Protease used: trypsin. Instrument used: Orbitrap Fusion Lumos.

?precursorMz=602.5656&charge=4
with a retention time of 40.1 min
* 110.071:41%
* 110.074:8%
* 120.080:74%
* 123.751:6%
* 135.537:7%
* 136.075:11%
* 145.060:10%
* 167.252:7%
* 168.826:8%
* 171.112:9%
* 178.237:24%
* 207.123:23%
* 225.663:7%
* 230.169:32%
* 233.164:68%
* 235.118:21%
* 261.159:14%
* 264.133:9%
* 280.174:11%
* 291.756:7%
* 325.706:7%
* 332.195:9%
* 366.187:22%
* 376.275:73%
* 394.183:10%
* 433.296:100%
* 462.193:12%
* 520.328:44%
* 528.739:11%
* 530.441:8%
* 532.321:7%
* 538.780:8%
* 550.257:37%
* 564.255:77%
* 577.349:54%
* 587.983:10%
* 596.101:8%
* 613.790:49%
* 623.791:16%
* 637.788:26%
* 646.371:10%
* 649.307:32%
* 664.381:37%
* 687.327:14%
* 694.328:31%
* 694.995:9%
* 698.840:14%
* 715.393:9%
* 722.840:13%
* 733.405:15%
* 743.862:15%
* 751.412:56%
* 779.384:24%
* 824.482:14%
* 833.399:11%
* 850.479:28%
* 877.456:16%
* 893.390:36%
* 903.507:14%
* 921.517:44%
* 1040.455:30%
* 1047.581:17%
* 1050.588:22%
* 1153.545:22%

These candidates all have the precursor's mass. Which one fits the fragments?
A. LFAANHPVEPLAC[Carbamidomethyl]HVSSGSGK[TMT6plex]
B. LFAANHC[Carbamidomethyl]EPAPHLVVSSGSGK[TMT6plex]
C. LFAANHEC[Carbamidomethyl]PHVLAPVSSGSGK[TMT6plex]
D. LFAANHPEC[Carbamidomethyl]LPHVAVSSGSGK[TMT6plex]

D, sequence LFAANHPEC[Carbamidomethyl]LPHVAVSSGSGK[TMT6plex]. Matches (b and y ions) = 12 for A, 12 for B, 12 for C and 16 for D.

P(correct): 0.99
Identified fragments: 110.071: Imm-H | 120.080: Imm-F | 145.060: internal-SG | 171.112: internal-VA | 207.123: internal-HP-28 | 230.169: cleaved tag | 233.164: a2 | 235.118: internal-HP | 261.159: b2 | 280.174: y4-18^2 | 332.195: b3 | 376.275: y1 | 394.183: internal-AANH | 433.296: y2 | 520.328: y3 | 577.349: y4 | 646.371: y5-18 | 664.381: y5 | 694.328: b12^2 | 733.405: y6-18 | 743.862: b13^2 | 751.412: y6 | 779.384: b14^2 | 850.479: y7 | 877.456: y15^2 | 903.507: y8-18 | 921.517: y8 | 1040.455: b9 | 1153.545: b10